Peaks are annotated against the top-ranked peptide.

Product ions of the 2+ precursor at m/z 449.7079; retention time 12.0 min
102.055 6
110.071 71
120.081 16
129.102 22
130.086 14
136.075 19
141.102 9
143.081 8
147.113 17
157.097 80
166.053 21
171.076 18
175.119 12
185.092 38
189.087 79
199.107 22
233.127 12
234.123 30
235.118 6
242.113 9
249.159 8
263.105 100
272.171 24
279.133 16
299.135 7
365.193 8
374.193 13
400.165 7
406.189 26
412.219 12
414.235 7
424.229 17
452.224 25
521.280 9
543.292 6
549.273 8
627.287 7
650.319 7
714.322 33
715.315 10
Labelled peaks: 263.105: y_2, 157.097: a_2, 110.071: Imm-H, 185.092: b_2, 714.322: y_6, 406.189: y_7^2+, 452.224: int SNLH, 199.107: y_2-CH4SO, 166.053: y_1, 374.193: y_7-CH4SO^2+, 412.219: int PSNL, 549.273: int PSNLH, 365.193: int NLH, 299.135: int PSN, 627.287: y_5, 400.165: y_3, 650.319: y_6-CH4SO, 102.055: y_1-CH4SO, 235.118: int HP
Proposed sequence: SPSNLHPM(ox) [99%]
Mods: oxidation on M8 | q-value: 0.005 | Observed mass: 897.401 Da

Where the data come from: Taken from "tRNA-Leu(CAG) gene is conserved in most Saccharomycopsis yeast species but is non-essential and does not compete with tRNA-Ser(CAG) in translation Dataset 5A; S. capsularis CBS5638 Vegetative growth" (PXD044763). The sample was prepared from Saccharomycopsis capsularis. Experimental condition: strain: CBS5638; material: cells; time: 3 days (vegetative growth); medium: YPD agar. Cleavage enzyme: trypsin. The peptide ions were fragmented by HCD; the mass spectrometer was Q Exactive.